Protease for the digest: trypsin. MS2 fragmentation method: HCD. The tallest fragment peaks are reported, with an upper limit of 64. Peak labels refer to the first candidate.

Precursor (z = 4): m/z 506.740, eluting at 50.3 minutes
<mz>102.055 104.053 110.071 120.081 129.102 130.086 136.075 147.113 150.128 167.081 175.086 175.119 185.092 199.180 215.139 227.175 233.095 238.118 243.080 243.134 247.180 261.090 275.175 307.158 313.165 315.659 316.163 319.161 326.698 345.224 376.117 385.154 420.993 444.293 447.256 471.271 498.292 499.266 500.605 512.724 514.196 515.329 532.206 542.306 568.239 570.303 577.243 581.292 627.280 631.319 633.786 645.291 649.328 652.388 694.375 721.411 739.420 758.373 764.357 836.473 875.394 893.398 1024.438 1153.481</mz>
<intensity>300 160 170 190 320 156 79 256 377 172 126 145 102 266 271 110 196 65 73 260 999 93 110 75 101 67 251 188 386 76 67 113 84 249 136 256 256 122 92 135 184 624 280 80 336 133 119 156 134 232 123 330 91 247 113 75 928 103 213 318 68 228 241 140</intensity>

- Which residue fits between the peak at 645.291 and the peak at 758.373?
  Here the gap is 113.082, a match for leucine or isoleucine (L/I) with its residue mass of 113.084.

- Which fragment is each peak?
  147.113 y1 +K; 319.161 y3 +GD; 447.256 y4 +K; 649.328 y5 +W[+15.9949]; 764.357 y6 +D; 893.398 y7 +E; 1024.438 y8 +M; 512.724 y8++; 1153.481 y9 +E; 577.243 y9++; 633.786 y10++ +I; 532.206 b5; 645.291 b6 +L; 758.373 b7 +L; 129.102 y1-H2O; 130.086 y1-NH3; 631.319 y5-H2O; 316.163 y5-H2O++; 875.394 y7-H2O; 568.239 y9-H2O++; 238.118 b3-CH4SO; 385.154 b4-H2O; 514.196 b5-H2O; 581.292 b6-CH4SO; 627.280 b6-H2O; 694.375 b7-CH4SO; 376.117 int. MED; 102.055 imm E; 104.053 imm M

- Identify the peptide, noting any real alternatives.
    M[+15.9949]GPTELLIEMEDW[+15.9949]KGDK 0.99

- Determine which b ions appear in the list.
  b5, b6 and b7.

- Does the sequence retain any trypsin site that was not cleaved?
  Missed after K14; count 1.

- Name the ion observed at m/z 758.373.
  m/z 758.373 is due to b7, that is, the first 7 residues (MGPTELL), charge 1+.

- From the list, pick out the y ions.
  y1, y3, y4, y5, y6, y7, y8, y9 and y10.